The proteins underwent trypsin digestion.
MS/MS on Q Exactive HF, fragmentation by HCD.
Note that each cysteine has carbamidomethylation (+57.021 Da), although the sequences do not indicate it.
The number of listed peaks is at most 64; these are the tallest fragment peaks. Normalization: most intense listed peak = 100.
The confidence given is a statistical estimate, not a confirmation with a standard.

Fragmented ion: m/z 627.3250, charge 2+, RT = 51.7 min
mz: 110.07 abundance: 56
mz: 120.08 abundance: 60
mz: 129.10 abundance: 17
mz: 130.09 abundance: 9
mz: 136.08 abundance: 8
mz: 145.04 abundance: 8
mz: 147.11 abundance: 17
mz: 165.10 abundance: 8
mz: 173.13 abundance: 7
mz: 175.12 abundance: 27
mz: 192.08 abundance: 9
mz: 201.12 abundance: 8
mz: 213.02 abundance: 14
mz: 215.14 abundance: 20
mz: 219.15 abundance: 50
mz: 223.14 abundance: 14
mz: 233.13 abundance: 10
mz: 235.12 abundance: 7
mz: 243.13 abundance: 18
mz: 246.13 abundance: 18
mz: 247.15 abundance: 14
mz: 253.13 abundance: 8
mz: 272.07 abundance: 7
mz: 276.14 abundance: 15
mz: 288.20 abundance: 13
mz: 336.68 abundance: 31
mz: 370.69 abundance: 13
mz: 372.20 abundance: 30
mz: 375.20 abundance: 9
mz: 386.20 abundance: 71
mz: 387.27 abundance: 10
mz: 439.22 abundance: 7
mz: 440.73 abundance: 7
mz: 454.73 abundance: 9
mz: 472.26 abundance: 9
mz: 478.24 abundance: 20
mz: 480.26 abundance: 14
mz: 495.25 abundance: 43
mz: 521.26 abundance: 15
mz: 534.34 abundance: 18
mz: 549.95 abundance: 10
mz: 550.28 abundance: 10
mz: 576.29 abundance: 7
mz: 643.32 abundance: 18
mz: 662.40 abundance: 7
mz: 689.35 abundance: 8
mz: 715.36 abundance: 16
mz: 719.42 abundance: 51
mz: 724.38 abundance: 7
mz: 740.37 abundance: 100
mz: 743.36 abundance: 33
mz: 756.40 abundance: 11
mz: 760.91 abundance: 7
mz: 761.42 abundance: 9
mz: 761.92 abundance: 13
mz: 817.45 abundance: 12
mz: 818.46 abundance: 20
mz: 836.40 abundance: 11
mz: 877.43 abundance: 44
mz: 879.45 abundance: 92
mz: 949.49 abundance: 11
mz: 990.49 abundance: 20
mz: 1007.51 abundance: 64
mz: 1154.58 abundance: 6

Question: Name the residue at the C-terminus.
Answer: It is arginine (R).

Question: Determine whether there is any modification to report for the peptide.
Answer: No, there is none to report.

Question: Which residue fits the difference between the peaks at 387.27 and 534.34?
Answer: The interval measures 147.07 and matches phenylalanine (F), residue mass 147.07.

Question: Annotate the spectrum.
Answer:
imm F 120.08
y1 175.12
a2 219.15
b2 247.15
y2 288.20
b3 375.20
y3 387.27
y4 534.34
y5 662.40
y6 719.42
y7 879.45
y8-NH3 990.49
y8 1007.51
y9 1154.58

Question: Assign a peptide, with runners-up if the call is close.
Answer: VFQCGQFVIR
Match probability: 99%

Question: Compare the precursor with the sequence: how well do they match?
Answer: The error is -2.6 ppm relative to the theoretical m/z of 627.3266.